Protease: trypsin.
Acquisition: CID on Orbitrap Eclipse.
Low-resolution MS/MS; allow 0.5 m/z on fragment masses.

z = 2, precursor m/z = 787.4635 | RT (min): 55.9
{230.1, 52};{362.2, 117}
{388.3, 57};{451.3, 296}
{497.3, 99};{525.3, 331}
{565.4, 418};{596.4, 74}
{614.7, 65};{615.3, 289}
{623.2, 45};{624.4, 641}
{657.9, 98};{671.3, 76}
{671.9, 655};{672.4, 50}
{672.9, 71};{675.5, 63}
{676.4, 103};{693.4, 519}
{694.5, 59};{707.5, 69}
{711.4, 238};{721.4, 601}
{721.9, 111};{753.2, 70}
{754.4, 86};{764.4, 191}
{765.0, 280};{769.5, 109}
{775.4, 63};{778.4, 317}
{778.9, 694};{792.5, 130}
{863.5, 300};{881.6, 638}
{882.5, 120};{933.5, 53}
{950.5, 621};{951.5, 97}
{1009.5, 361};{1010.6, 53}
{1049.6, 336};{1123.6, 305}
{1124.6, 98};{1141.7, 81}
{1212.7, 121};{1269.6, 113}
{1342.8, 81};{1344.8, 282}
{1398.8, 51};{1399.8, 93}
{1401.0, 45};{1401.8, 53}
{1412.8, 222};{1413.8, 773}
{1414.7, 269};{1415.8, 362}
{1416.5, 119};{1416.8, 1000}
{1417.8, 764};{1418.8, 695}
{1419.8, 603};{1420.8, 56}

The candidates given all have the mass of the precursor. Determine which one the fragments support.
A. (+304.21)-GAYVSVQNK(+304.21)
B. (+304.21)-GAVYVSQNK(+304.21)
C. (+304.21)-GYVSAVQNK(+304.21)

Selected: C, (+304.21)-GYVSAVQNK(+304.21). Matching the b and y ions to the spectrum gives 11 for A, 9 for B and 15 for C.

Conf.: 0.99
Fragment ions: 451.3 y(1) +K(+304.21) | 565.4 y(2) +N | 693.4 y(3) +Q | 792.5 y(4) +V | 863.5 y(5) +A | 950.5 y(6) +S | 1049.6 y(7) +V | 1212.7 y(8) +Y | 362.2 b(1) +(+304.21)-G | 525.3 b(2) +Y | 624.4 b(3) +V | 711.4 b(4) +S | 881.6 b(6) +AV | 1009.5 b(7) +Q | 1123.6 b(8) +N | 675.5 y(3)-H2O | 676.4 y(3)-NH3 | 775.4 y(4)-NH3 | 933.5 y(6)-NH3 | 764.4 b(5)-H2O | 497.3 a(2) | 596.4 a(3) | 754.4 a(5) | 778.9 parent-H2O²⁺ | 694.5 y(3) iso1 | 882.5 b(6) iso1 | 951.5 y(6) iso1 | 1010.6 b(7) iso1 | 1124.6 b(8) iso1